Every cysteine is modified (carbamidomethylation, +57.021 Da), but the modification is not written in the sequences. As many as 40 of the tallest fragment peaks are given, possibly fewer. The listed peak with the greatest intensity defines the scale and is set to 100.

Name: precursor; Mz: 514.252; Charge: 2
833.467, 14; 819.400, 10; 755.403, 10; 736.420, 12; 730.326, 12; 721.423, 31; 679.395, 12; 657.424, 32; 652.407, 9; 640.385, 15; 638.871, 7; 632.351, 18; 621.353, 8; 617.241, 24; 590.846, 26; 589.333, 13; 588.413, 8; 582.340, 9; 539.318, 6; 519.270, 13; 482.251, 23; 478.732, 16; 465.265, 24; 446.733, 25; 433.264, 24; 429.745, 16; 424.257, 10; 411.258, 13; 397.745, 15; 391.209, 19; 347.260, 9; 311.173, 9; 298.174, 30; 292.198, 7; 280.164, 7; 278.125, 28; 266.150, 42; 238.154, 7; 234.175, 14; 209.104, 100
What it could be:
- AHS[Phospho]IQIM[Oxidation]K[Label:2H(4)] [0.99]
Mods: phosphorylation on S3, oxidation on M7 and a SILAC label on K8 | Formula: C40H67[2H]4N12O15PS | Theoretical neutral mass: 1026.4871 Da | Matched intensity: 63% | Cleavages seen: 6 of 7 | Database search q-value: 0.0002 | Source protein: Large ribosomal subunit protein eL20 (RPL18A, Q02543) | Species: Homo sapiens | Neutral mass: 1026.489 Da | Order not fixed by the main ion series: M7-K8
Fragment assignments: 209.104 [b2] | 721.423 [y6-H3PO4] | 298.174 [y2] | 278.125 [b3-H3PO4] | 446.733 [y7-CH4SO++] | 617.241 [b5] | 465.265 [parent-H3PO4++] | 482.251 [parent-CH4SO++] | 391.209 [b4-H3PO4] | 632.351 [b6-H3PO4] | 478.732 [y7++] | 429.745 [y7-H3PO4++] | 234.175 [y2-CH4SO] | 519.270 [b5-H3PO4] | 411.258 [y3] | 730.326 [b6] | 755.403 [y6-CH4SO] | 819.400 [y6] | 652.407 [y5] | 347.260 [y3-CH4SO] | 280.164 [y2-H2O] | 539.318 [y4]

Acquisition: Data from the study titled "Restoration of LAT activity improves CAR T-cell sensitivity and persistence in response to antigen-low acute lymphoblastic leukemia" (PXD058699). The sample originates from Homo sapiens. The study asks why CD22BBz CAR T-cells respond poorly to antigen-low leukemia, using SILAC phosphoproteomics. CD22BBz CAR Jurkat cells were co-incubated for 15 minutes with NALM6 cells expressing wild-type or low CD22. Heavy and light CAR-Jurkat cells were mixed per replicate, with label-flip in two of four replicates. Experimental condition: strain: Jurkat (CD22BBz CAR clone) co-incubated with NALM6; material: cells; time: 15 min co-incubation; extract: phosphopeptides (TiO2 and Fe-NTA enrichment); fraction: high pH fraction 6. Digest: trypsin. The spectra come from Q Exactive HF-X, and fragmentation was by HCD.